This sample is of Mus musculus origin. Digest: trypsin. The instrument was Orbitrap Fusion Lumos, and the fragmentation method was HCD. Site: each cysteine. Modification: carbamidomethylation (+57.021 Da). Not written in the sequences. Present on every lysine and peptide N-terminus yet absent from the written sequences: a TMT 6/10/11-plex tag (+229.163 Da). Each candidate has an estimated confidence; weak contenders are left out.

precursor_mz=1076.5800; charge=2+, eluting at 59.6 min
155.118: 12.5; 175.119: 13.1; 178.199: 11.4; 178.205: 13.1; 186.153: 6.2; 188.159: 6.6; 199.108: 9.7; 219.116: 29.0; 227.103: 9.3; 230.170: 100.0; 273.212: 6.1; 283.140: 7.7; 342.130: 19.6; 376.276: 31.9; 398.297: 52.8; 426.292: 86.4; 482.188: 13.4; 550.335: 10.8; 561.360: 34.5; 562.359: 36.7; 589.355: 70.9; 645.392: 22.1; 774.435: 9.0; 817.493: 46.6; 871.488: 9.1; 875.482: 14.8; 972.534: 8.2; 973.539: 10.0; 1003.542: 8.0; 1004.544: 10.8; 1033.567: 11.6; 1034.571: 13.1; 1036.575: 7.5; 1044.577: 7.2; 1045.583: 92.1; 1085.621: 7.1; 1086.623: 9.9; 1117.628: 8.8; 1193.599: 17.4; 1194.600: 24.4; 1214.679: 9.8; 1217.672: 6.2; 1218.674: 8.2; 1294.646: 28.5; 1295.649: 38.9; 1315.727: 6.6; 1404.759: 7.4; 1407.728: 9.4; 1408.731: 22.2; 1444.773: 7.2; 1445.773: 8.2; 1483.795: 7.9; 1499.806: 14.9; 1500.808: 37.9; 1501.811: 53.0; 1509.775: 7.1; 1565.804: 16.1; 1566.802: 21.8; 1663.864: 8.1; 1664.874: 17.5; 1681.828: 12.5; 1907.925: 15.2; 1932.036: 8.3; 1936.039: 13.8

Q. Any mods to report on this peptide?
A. Yes; oxidation on M12.

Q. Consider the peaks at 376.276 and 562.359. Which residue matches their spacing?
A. The gap equals 186.083 and corresponds to tryptophan (W), which has a residue mass of 186.079.

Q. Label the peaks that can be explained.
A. cleaved tag (230.170) | b2 (426.292) | b3 (589.355) | a2 (398.297) | y2 (562.359) | a3 (561.360) | y1 (376.276) | y3-CH4SO (645.392) | y11-CH4SO (1499.806) | y5-CH4SO (875.482) | b7+i (973.539) | b6 (871.488) | y4-CH4SO (774.435) | b7 (972.534) | y8-CH4SO+i (1218.674) | y6-CH4SO (1003.542) | int PGQ (283.140) | precursor-CH4SO^2 (1044.577) | b8 (1085.621) | y8-CH4SO (1217.672)

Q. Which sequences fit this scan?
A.
* PVYPGQTLQTEM(+15.99)WK (99%)

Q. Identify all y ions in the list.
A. y1 and y2.

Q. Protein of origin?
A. Peroxisomal multifunctional enzyme type 2 (Hsd17b4, P51660), residues 565 to 578.